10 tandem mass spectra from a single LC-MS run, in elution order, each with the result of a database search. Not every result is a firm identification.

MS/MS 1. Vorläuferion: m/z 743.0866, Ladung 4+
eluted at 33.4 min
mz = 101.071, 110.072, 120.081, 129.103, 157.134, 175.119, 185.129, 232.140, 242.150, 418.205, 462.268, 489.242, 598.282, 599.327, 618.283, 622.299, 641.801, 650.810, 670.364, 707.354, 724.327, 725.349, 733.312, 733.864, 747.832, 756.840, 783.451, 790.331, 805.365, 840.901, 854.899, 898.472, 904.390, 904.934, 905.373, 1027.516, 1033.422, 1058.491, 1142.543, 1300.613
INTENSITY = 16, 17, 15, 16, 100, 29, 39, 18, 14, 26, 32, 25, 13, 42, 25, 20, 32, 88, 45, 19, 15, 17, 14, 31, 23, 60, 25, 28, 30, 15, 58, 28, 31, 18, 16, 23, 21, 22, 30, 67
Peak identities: y1 at 175.119 | y2 at 232.140 | y4 at 418.205 | y5 at 489.242 | y6 at 618.283 | y7 at 733.312 | y8 at 790.331 | y10 at 1033.422 | b9 at 1058.491 | b10 2+ at 598.282 | b11 2+ at 641.801 | b13 2+ at 756.840 | b14 2+ at 805.365 | b15 2+ at 854.899 | b13-H2O 2+ at 747.832 | immonium Q at 101.071 | immonium H at 110.072 | immonium F at 120.081
Putative IDs:
* FPDREENAVHSTEPVVQENGDEAGEGR picked at isotope +1, more likely than not, 75%
* FPDREENAVHSTEPVVQ[Deamidated]ENGDEAGEGR, less likely, 10%
* FPDREENAVHSTEPVVQEN[Deamidated]GDEAGEGR, less likely, 5%
Protein's organism: Homo sapiens
Observed mass: 2968.317 Da (M+1 peak)

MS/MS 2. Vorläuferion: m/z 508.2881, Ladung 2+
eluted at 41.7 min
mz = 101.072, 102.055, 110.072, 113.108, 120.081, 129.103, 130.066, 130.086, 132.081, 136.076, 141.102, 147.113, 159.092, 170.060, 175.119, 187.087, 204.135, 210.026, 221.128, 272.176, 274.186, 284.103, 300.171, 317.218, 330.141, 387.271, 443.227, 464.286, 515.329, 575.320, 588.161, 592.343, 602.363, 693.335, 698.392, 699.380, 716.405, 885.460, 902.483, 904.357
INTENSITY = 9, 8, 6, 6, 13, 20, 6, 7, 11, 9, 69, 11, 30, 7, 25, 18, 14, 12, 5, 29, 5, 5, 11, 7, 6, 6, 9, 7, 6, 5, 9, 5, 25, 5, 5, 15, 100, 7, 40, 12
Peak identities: y1 at 175.119 | y2 at 274.186 | y3 at 387.271 | y4 at 515.329 | y5 at 602.363 | y6 at 716.405 | y7 at 902.483 | b2 at 300.171 | y6-H2O at 698.392 | y6-NH3 at 699.380 | y7-NH3 at 885.460 | y7-NH3 2+ at 443.227 | a2 at 272.176 | int. NSQ at 330.141 | immonium Q at 101.072 | immonium W at 159.092
Putative IDs:
* IWNSQLVR, almost certain, 99%
Calculated mass: 1014.5611 Da
Error: +0.6 ppm
Explained intensity: 54%
Protein's organism: Homo sapiens
Observed mass: 1014.562 Da

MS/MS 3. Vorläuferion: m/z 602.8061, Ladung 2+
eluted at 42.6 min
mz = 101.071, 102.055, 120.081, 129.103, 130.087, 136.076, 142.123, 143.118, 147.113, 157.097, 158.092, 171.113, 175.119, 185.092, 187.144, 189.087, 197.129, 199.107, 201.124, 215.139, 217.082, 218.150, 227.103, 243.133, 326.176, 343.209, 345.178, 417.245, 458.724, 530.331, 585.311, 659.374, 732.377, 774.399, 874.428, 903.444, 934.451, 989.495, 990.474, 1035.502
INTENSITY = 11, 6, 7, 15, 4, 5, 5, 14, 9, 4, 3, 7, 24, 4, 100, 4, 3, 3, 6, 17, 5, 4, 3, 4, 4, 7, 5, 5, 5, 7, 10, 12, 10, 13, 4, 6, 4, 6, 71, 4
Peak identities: y1 at 175.119 | y3 at 417.245 | y4 at 530.331 | y5 at 659.374 | y6 at 774.399 | y7 at 903.444 | y8 at 990.474 | b2 at 215.139 | y1-NH3 at 158.092 | b2-H2O at 197.129 | a2 at 187.144 | int. SQ[Deamidated]-CO at 189.087 | int. IS at 201.124 | int. SQ[Deamidated] at 217.082 | int. EI at 243.133 | immonium E at 102.055
Putative IDs:
* TISQ[Deamidated]DEILER, almost certain, 99%
Calculated mass: 1203.5983 Da
Error: -0.5 ppm
Explained intensity: 65%
Protein's organism: Homo sapiens
Observed mass: 1203.598 Da

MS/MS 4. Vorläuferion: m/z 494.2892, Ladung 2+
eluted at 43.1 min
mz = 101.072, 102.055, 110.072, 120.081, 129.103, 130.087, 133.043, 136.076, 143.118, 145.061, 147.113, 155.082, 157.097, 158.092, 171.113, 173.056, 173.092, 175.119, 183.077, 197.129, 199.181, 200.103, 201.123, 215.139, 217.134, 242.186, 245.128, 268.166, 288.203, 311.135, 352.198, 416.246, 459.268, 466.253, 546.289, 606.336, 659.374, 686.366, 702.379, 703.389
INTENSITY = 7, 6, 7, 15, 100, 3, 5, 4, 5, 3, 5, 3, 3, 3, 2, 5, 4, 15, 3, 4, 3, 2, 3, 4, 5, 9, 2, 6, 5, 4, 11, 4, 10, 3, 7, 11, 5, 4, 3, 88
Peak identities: y1 at 175.119 | y4 at 459.268 | y5 at 606.336 | y6 at 703.389 | y6 2+ at 352.198 | y7 2+ at 416.246 | b1 at 157.097 | y1-NH3 at 158.092 | y6-NH3 at 686.366 | b2-NH3 at 268.166 | a1 at 129.103 | int. PF-CO at 217.134 | int. PF at 245.128 | immonium Q at 101.072 | immonium F at 120.081
Putative IDs:
* [Carbamyl]-LKPFGVQR, almost certain, 99%
Calculated mass: 986.5661 Da
Error: -2.3 ppm
Explained intensity: 72%
Protein's organism: Homo sapiens
Observed mass: 986.564 Da

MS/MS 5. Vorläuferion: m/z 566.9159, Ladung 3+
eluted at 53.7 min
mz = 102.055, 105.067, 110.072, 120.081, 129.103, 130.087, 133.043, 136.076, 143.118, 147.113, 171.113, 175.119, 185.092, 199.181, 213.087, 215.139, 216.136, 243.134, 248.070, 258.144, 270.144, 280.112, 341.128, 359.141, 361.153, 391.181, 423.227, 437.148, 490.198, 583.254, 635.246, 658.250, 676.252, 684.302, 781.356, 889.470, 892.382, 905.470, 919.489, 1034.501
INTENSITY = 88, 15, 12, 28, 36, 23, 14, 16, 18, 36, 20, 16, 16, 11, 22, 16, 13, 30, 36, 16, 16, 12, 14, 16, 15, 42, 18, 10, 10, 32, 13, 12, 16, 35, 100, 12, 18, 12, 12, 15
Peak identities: y1 at 147.113 | y3 at 423.227 | y4 at 583.254 | y5 at 684.302 | y6 at 781.356 | y6 2+ at 391.181 | b2 at 248.070 | b3 at 361.153 | b4 at 490.198 | y1-H2O at 129.103 | y1-NH3 at 130.087 | y2-H2O at 258.144 | y7-H2O at 892.382 | b6-H2O at 658.250 | int. GL-CO at 143.118 | int. GL at 171.113 | int. LE-CO at 215.139 | int. LE at 243.134 | int. PTC[Carbamidomethyl]-H2O at 341.128 | int. PTC[Carbamidomethyl] at 359.141 | int. C[Carbamidomethyl]FE at 437.148 | int. PTC[Carbamidomethyl]FE at 635.246 | immonium E at 102.055 | immonium F at 120.081 | immonium C(cam) at 133.043
Putative IDs:
* SC[Carbamidomethyl]LEEGLEPTC[Carbamidomethyl]FEK, almost certain, 99%
Calculated mass: 1697.7277 Da
Error: -1.1 ppm
Explained intensity: 76%
Protein's organism: Homo sapiens
Observed mass: 1697.726 Da

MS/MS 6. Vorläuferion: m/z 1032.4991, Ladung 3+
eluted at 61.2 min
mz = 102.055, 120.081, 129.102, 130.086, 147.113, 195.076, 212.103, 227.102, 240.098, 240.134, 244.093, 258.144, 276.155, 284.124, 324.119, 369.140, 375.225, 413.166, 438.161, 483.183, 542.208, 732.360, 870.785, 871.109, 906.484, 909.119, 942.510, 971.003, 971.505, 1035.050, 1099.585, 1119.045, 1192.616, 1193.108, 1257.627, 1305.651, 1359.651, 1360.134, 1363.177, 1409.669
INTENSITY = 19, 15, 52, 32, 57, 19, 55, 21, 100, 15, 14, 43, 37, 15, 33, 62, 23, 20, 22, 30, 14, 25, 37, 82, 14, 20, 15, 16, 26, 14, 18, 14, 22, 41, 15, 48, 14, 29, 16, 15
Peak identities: y1 at 147.113 | y2 at 276.155 | y3 at 375.225 | y6 at 732.360 | y16 2+ at 906.484 | y17 2+ at 971.003 | y18 2+ at 1035.050 | y21 2+ at 1192.616 | y23 2+ at 1305.651 | y1-H2O at 129.102 | y1-NH3 at 130.086 | y2-H2O at 258.144 | int. PEG at 284.124 | int. PEGE at 413.166 | int. PEGEE at 542.208 | immonium E at 102.055 | y17 2+ M+1 at 971.505 | y21 2+ M+1 at 1193.108
Putative IDs:
* [Acetyl]-EAENPEGEEKEAATLEVERPLPMEVEK, highly likely, 90%
Calculated mass: 3094.4652 Da
Error: +3.3 ppm
Explained intensity: 44%
Protein's organism: Homo sapiens
Observed mass: 3094.475 Da

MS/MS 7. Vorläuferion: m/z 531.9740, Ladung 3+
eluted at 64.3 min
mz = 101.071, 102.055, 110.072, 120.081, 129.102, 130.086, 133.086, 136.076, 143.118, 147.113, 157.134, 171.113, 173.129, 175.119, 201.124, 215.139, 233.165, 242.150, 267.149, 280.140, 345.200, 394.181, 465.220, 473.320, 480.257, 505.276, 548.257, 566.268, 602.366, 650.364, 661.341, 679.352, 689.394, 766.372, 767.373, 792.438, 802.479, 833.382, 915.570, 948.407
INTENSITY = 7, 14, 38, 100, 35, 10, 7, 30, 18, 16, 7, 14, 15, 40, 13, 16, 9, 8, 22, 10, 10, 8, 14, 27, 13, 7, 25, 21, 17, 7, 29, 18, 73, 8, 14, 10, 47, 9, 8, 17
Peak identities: y1 at 175.119 | y4 at 473.320 | y5 at 602.366 | y6 at 689.394 | y6 2+ at 345.200 | y7 at 802.479 | y8 at 915.570 | b2 at 280.140 | b3 at 394.181 | b4 at 465.220 | b5 at 566.268 | b6 at 679.352 | b7 at 792.438 | b5-H2O at 548.257 | b6-H2O at 661.341 | int. GL-CO at 143.118 | int. GL at 171.113 | int. LS-CO at 173.129 | int. LS at 201.124 | int. TL at 215.139 | immonium E at 102.055 | immonium H at 110.072
Putative IDs:
* [Carbamyl]-VHNATLILSEGLKR, almost certain, 99%
Calculated mass: 1592.8998 Da
Error: +0.2 ppm
Explained intensity: 60%
Protein's organism: Homo sapiens
Observed mass: 1592.900 Da

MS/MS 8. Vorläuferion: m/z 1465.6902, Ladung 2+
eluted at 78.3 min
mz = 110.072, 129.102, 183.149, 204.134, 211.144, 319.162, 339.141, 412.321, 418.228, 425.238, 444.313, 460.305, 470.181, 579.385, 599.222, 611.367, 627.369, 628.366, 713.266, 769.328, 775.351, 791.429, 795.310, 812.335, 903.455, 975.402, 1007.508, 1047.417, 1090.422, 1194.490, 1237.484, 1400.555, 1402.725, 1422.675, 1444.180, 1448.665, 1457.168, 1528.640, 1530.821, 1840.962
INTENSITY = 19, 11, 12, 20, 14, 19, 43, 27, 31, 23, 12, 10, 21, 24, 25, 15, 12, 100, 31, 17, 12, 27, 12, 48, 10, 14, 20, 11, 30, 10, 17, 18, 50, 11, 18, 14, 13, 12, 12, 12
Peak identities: y2 at 204.134 | y3 at 319.162 | y4 at 418.228 | y6 at 628.366 | y7 at 791.429 | y9 at 1007.508 | y13 at 1402.725 | y14 at 1530.821 | y16 at 1840.962 | b3 at 339.141 | b4 at 470.181 | b5 at 599.222 | b6 at 713.266 | b7 at 812.335 | b8 at 975.402 | b9 at 1090.422 | b10 at 1237.484 | b11 at 1400.555 | b12 at 1528.640 | y1-H2O at 129.102 | y8-NH3 at 903.455 | b7-NH3 at 795.310 | precursor-NH3 2+ at 1457.168 | int. PI-CO at 183.149 | int. PI at 211.144 | int. PIVD at 425.238 | immonium H at 110.072
Putative IDs:
* [Carbamyl]-GTHMENVYDFYKPNLASEYPIVDGK, almost certain, 99%
Calculated mass: 2929.3593 Da
Error: +2.2 ppm
Explained intensity: 78%
Protein's organism: Homo sapiens
Observed mass: 2929.366 Da

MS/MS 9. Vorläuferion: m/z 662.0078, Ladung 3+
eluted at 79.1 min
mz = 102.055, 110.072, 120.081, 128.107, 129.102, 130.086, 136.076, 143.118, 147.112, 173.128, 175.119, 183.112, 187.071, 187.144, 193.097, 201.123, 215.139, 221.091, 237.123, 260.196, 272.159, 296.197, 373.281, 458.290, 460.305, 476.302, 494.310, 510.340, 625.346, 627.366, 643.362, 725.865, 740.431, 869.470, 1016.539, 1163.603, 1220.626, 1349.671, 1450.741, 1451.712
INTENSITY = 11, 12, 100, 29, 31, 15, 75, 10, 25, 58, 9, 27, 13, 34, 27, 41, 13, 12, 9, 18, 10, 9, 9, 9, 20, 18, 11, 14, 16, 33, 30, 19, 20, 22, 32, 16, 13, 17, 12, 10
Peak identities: y1 at 147.112 | y2 at 260.196 | y3 at 373.281 | y3 2+ at 187.144 | y4 at 510.340 | y6 at 740.431 | y7 at 869.470 | y8 at 1016.539 | y9 at 1163.603 | y10 at 1220.626 | y11 at 1349.671 | y12 2+ at 725.865 | b2 at 201.123 | y1-H2O at 129.102 | y1-NH3 at 130.086 | b2-H2O at 183.112 | b3-H2O at 296.197 | a2 at 173.128 | int. Q[Deamidated]G at 187.071 | int. GY-CO at 193.097 | int. TL at 215.139 | int. GY at 221.091 | int. TLG at 272.159 | immonium E at 102.055 | immonium H at 110.072 | immonium F at 120.081 | immonium Y at 136.076
Putative IDs:
* VTLGYTQ[Deamidated]GFFETEHLLK, almost certain, 99%
Calculated mass: 1982.9989 Da
Error: +1.3 ppm
Explained intensity: 76%
Protein's organism: Homo sapiens
Observed mass: 1983.002 Da

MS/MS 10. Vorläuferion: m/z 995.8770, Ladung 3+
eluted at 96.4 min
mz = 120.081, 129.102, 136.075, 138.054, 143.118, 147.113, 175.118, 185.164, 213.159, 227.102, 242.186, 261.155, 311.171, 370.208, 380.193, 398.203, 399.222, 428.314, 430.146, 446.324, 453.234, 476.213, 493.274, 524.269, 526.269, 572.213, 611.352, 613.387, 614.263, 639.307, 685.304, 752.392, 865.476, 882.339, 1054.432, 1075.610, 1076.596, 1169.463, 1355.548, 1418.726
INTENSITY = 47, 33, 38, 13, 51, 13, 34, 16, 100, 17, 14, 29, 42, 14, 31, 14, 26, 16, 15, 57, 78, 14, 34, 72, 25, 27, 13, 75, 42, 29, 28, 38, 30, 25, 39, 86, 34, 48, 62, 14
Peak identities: y1 at 147.113 | y2 at 261.155 | y5 at 639.307 | y6 at 752.392 | y7 at 865.476 | y9 at 1075.610 | y12 at 1418.726 | b2 at 213.159 | y1-H2O at 129.102 | a2 at 185.164 | int. PVN at 311.171 | int. NAAL at 370.208 | int. PVNS at 398.203 | int. SIPT at 399.222 | int. PTYN at 476.213 | immonium Y at 136.075
Putative IDs:
* VLIPVNSIPTYNAALDNNPLLLNTYNK picked at isotope +1, highly likely, 85%
* something else, less likely, 15%
Calculated mass: 2983.6019 Da
Explained intensity: 37%
Protein's organism: Homo sapiens
Observed mass: 2984.609 Da (M+1 peak)

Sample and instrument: Sample: Homo sapiens. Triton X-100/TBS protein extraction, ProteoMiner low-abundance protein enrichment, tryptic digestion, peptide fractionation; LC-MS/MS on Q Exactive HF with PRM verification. Sample details: material: liver tissue; method: LC-MS/MS, Q Exactive HF. Proteolysis: trypsin. Fragmentation mode: HCD.